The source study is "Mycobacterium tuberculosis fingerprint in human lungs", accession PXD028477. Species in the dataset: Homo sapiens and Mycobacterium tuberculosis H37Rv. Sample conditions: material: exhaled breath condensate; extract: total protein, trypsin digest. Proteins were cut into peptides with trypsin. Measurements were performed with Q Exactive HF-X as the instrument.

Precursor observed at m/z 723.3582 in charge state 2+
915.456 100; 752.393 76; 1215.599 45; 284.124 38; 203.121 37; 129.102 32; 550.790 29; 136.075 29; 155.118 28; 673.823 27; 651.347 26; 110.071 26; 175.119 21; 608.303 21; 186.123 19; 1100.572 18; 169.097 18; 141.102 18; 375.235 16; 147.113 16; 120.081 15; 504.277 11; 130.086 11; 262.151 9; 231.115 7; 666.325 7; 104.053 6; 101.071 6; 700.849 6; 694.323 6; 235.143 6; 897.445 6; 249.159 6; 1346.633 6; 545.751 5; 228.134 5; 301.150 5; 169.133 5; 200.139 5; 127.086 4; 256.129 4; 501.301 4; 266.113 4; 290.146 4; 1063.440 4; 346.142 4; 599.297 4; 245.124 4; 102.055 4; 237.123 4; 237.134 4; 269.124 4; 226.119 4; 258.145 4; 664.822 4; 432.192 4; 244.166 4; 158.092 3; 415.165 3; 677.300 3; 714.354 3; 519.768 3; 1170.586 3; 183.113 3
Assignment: VMDK[Carbamidomethyl]YTFELSR (prob. 0.90)
Calculated monoisotopic mass: 1444.7021 Da | Error: -0.1 ppm | Source protein: Vitamin D-binding protein (GC, P02774) | Residues: 342-352 | Observed mass: 1444.702 Da
Annotation:
| m/z | ion |
|---|---|
| 102.055 | E immonium |
| 104.053 | M immonium |
| 120.081 | F immonium |
| 136.075 | Y immonium |
| 158.092 | y1-NH3 |
| 175.119 | y1 |
| 203.121 | a2 |
| 231.115 | b2 |
| 245.124 | y2-NH3 |
| 262.151 | y2 |
| 301.150 | int DK[Carbamidomethyl] |
| 346.142 | b3 |
| 375.235 | y3 |
| 432.192 | int MDK[Carbamidomethyl] |
| 504.277 | y4 |
| 550.790 | y8²⁺ |
| 599.297 | y9-H2O²⁺ |
| 608.303 | y9²⁺ |
| 651.347 | y5 |
| 664.822 | y10-H2O²⁺ |
| 666.325 | a5 |
| 673.823 | y10²⁺ |
| 677.300 | b5-NH3 |
| 694.323 | b5 |
| 714.354 | precursor-H2O²⁺ |
| 752.393 | y6 |
| 897.445 | y7-H2O |
| 915.456 | y7 |
| 1100.572 | y8 |
| 1215.599 | y9 |
| 1346.633 | y10 |